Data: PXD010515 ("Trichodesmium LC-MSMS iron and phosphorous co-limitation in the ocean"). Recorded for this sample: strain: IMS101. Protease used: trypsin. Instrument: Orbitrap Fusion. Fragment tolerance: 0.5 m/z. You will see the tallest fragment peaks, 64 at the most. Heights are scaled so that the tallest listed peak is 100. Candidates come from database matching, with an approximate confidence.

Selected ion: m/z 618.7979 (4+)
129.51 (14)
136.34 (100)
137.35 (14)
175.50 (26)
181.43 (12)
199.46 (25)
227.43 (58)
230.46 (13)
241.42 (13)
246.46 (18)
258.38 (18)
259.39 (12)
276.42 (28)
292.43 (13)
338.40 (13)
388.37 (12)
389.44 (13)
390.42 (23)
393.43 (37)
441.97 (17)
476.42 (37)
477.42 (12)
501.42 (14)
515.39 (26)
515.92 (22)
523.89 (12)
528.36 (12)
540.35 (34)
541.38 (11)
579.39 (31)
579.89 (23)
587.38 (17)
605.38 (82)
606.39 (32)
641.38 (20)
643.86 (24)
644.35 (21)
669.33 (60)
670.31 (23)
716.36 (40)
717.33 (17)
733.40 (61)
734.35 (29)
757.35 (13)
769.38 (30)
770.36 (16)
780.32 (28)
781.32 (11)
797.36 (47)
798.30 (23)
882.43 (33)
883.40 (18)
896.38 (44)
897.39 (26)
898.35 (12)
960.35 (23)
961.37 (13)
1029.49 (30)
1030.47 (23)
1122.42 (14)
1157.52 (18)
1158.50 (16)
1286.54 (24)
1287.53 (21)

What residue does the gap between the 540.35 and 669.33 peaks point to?
Delta = 128.98; match: glutamate (E) (residue mass 129.04).

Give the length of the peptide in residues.
The peptide has 19 residues.

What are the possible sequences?
IKDHFQLFQEPEYQEM(ox)FAR
Estimated probability: 0.99

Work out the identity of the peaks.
[(136.34, "imm(Y)"), (669.33, "y5"), (797.36, "y6"), (393.43, "y3"), (540.35, "y4"), (882.43, "b7"), (579.39, "b9^2"), (769.38, "b6"), (1029.49, "b8"), (780.32, "y6-NH3"), (515.39, "b8^2"), (1286.54, "b10"), (643.86, "b10^2"), (670.31, "y5 13C"), (1030.47, "b8 13C"), (960.35, "y7"), (798.30, "y6 13C"), (1287.53, "b10 13C"), (641.38, "b5"), (1157.52, "b9"), (883.40, "b7 13C"), (441.97, "b7^2"), (1158.50, "b9 13C"), (770.36, "b6 13C"), (961.37, "y7 13C"), (757.35, "b12^2"), (541.38, "y4 13C"), (781.32, "y6-NH3 13C")]

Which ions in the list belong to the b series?
b5, b6, b7, b8, b9, b10 and b12.

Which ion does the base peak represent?
Assignment for m/z 136.34: imm(Y), i.e. the immonium ion of tyrosine.

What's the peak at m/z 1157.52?
m/z 1157.52 is b9: the first 9 residues (IKDHFQLFQ), charge 1+.